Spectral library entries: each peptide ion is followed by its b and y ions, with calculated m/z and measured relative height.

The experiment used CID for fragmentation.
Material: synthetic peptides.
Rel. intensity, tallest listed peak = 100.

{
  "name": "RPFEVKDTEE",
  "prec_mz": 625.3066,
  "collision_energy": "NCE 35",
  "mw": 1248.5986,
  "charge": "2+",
  "ms2": {"1102.553": [4, "b9"],"1093.505": [17, "y9"],"996.452": [12, "y8"],"973.510": [23, "b8"],"872.462": [83, "b7"],"849.384": [10, "y7"],"757.436": [81, "b6"],"720.341": [27, "y6"],"629.341": [49, "b5"],"551.780": [91, "b9^2"],"547.256": [6, "y9^2"],"530.272": [100, "b4"],"498.730": [2, "y8^2"],"493.178": [10, "y4"],"487.259": [23, "b8^2"],"436.735": [21, "b7^2"],"425.195": [6, "y7^2"],"401.230": [13, "b3"],"379.221": [4, "b6^2"],"378.151": [9, "y3"],"277.103": [7, "y2"],"254.161": [22, "b2"]}
}

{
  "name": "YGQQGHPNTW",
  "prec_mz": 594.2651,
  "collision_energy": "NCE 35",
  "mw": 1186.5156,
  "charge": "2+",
  "ms2": {"1024.459": [9, "y9"],"983.433": [26, "b9"],"967.438": [6, "y8"],"882.385": [26, "b8"],"839.379": [22, "y7"],"768.342": [4, "b7"],"711.321": [49, "y6"],"671.290": [100, "b6"],"654.299": [18, "y5"],"534.231": [5, "b5"],"517.241": [80, "y4"],"512.733": [12, "y9^2"],"492.220": [36, "b9^2"],"484.223": [21, "y8^2"],"477.209": [18, "b4"],"441.696": [3, "b8^2"],"420.188": [2, "y3"],"349.151": [17, "b3"],"306.145": [21, "y2"],"221.092": [6, "b2"],"205.097": [15, "y1"]}
}

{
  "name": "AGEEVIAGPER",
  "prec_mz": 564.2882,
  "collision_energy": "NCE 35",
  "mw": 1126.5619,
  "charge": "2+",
  "ms2": {"953.457": [2, "b10"],"870.468": [4, "y8"],"741.425": [11, "y7"],"727.362": [12, "b8"],"670.341": [66, "b7"],"642.357": [48, "y6"],"599.304": [28, "b6"],"529.273": [51, "y5"],"500.259": [2, "y9^2"],"486.219": [23, "b5"],"458.236": [100, "y4"],"401.214": [15, "y3"],"387.151": [6, "b4"],"258.108": [3, "b3"]}
}

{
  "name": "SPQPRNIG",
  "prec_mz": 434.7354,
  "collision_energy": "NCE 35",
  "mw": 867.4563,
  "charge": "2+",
  "ms2": {"684.379": [20, "y6"],"680.347": [4, "b6"],"566.305": [1, "b5"],"556.320": [100, "y5"],"459.267": [2, "y4"],"397.219": [55, "b7^2"],"391.219": [29, "y7^2"],"342.693": [12, "y6^2"],"340.677": [3, "b6^2"],"313.151": [6, "b3"],"189.123": [2, "y2"],"185.092": [7, "b2"]}
}

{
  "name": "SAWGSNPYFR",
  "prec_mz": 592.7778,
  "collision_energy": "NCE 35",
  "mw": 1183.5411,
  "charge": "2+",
  "ms2": {"1026.479": [3, "y8"],"1010.437": [2, "b9"],"863.368": [1, "b8"],"840.400": [27, "y7"],"783.378": [10, "y6"],"700.305": [1, "b7"],"696.346": [8, "y5"],"603.252": [3, "b6"],"582.303": [21, "y4"],"549.262": [2, "y9^2"],"513.743": [100, "y8^2"],"489.209": [3, "b5"],"485.251": [2, "y3"],"420.704": [2, "y7^2"],"402.177": [6, "b4"],"345.156": [5, "b3"],"322.187": [2, "y2"]}
}

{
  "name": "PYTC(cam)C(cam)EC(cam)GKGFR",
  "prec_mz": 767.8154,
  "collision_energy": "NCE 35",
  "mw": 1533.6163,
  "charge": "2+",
  "ms2": {"1437.571": [2, "y11"],"1360.512": [9, "b11"],"1274.507": [37, "y10"],"1213.443": [3, "b10"],"1173.460": [31, "y9"],"1156.422": [23, "b9"],"1028.327": [2, "b8"],"1013.429": [35, "y8"],"971.306": [5, "b7"],"853.398": [18, "y7"],"811.275": [8, "b6"],"724.356": [48, "y6"],"719.289": [45, "y11^2"],"682.232": [6, "b5"],"680.760": [5, "b11^2"],"637.757": [100, "y10^2"],"607.225": [2, "b10^2"],"587.234": [13, "y9^2"],"578.715": [4, "b9^2"],"564.325": [22, "y5"],"522.202": [4, "b4"],"507.304": [9, "y4"],"379.209": [27, "y3"],"362.682": [3, "y6^2"],"362.171": [8, "b3"],"322.187": [4, "y2"],"261.123": [6, "b2"]}
}

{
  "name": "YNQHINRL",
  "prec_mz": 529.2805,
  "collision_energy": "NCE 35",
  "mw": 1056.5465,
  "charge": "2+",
  "ms2": {"894.490": [2, "y7"],"780.448": [41, "y6"],"770.358": [8, "b6"],"656.315": [37, "b5"],"652.389": [100, "y5"],"543.231": [19, "b4"],"515.330": [78, "y4"],"463.733": [58, "b7^2"],"447.749": [39, "y7^2"],"406.172": [15, "b3"],"402.246": [78, "y3"],"390.727": [13, "y6^2"],"326.698": [11, "y5^2"],"288.203": [11, "y2"],"278.114": [27, "b2"]}
}

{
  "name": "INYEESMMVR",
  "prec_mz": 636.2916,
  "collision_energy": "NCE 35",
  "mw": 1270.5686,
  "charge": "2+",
  "ms2": {"1158.492": [7, "y9"],"1097.464": [10, "b9"],"1044.449": [100, "y8"],"998.396": [6, "b8"],"881.386": [47, "y7"],"867.355": [6, "b7"],"752.343": [47, "y6"],"736.315": [3, "b6"],"649.283": [5, "b5"],"623.300": [36, "y5"],"579.750": [12, "y9^2"],"536.268": [19, "y4"],"522.728": [10, "y8^2"],"520.240": [12, "b4"],"405.228": [20, "y3"],"391.198": [16, "b3"],"274.187": [10, "y2"],"228.134": [25, "b2"]}
}

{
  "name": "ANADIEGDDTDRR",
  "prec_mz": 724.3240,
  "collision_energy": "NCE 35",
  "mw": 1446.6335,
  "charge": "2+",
  "ms2": {"1273.529": [7, "b12"],"1117.428": [26, "b11"],"1076.497": [1, "y9"],"901.353": [12, "b9"],"834.370": [10, "y7"],"786.326": [8, "b8"],"688.805": [7, "y12^2"],"671.299": [4, "b7"],"662.322": [25, "y5"],"637.268": [2, "b12^2"],"631.784": [7, "y11^2"],"614.278": [8, "b6"],"596.265": [9, "y10^2"],"547.295": [20, "y4"],"538.752": [100, "y9^2"],"485.235": [8, "b5"],"482.210": [3, "y8^2"],"446.247": [1, "y3"],"417.689": [10, "y7^2"],"372.151": [5, "b4"],"331.220": [40, "y2"]}
}

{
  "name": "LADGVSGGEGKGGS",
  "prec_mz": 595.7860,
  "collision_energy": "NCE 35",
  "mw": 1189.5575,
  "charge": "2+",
  "ms2": {"1085.522": [2, "b13"],"1077.481": [1, "y13"],"1028.501": [3, "b12"],"1006.444": [14, "y12"],"971.479": [14, "b11"],"891.417": [10, "y11"],"843.384": [3, "b10"],"834.395": [6, "y10"],"786.363": [10, "b9"],"735.327": [100, "y9"],"657.320": [5, "b8"],"648.295": [33, "y8"],"591.273": [2, "y7"],"543.277": [32, "b6"],"539.244": [6, "y13^2"],"534.252": [13, "y6"],"514.754": [6, "b12^2"],"503.725": [10, "y12^2"],"486.243": [4, "b11^2"],"456.245": [33, "b5"],"446.212": [1, "y11^2"],"405.209": [16, "y5"],"368.167": [2, "y9^2"],"357.177": [5, "b4"],"348.188": [4, "y4"],"300.155": [9, "b3"],"220.093": [1, "y3"],"185.128": [3, "b2"]}
}

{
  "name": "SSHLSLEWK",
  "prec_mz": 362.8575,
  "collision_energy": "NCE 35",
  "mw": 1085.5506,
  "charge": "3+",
  "ms2": {"754.373": [3, "b7"],"662.351": [8, "y5"],"625.330": [8, "b6"],"575.319": [42, "y4"],"512.246": [35, "b5"],"500.267": [100, "y8^2"],"470.730": [8, "b8^2"],"462.235": [95, "y3"],"456.751": [26, "y7^2"],"425.214": [13, "b4"],"388.221": [15, "y6^2"],"377.690": [13, "b7^2"],"333.192": [79, "y2"],"331.679": [16, "y5^2"],"313.169": [24, "b6^2"],"312.130": [15, "b3"],"288.163": [44, "y4^2"],"256.627": [23, "b5^2"],"231.621": [6, "y3^2"],"213.111": [5, "b4^2"],"175.071": [10, "b2"],"156.569": [3, "b3^2"],"147.113": [19, "y1"]}
}

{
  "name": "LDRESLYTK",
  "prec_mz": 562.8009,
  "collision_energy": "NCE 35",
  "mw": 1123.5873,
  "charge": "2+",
  "ms2": {"978.489": [53, "b8"],"896.484": [2, "y7"],"877.441": [91, "b7"],"740.383": [7, "y6"],"714.378": [40, "b6"],"611.340": [9, "y5"],"601.294": [8, "b5"],"524.308": [5, "y4"],"514.262": [10, "b4"],"506.259": [6, "y8^2"],"489.748": [7, "b8^2"],"448.745": [100, "y7^2"],"411.224": [19, "y3"],"385.219": [5, "b3"],"357.693": [1, "b6^2"],"248.160": [29, "y2"]}
}

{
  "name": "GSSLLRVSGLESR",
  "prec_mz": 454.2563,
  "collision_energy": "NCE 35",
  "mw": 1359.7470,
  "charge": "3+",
  "ms2": {"648.331": [7, "y6"],"608.854": [30, "y11^2"],"565.338": [15, "y10^2"],"561.299": [13, "y5"],"550.309": [4, "b11^2"],"508.796": [30, "y9^2"],"504.278": [2, "y4"],"485.788": [7, "b10^2"],"429.246": [2, "b9^2"],"400.735": [100, "b8^2"],"391.194": [11, "y3"],"357.219": [4, "b7^2"],"345.177": [4, "b4"],"324.669": [4, "y6^2"],"307.685": [2, "b6^2"],"262.151": [7, "y2"]}
}

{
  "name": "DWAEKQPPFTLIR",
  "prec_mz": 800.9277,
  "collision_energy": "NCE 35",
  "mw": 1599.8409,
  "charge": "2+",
  "ms2": {"1426.737": [1, "b12"],"1299.742": [1, "y11"],"1228.705": [3, "y10"],"1099.521": [8, "b9"],"971.567": [34, "y8"],"855.400": [1, "b7"],"843.509": [100, "y7"],"758.347": [37, "b6"],"746.456": [4, "y6"],"743.414": [24, "y12^2"],"650.375": [6, "y11^2"],"630.288": [3, "b5"],"614.856": [2, "y10^2"],"550.264": [3, "b9^2"],"502.193": [12, "b4"],"422.258": [1, "y7^2"],"373.151": [5, "b3"],"302.114": [5, "b2"]}
}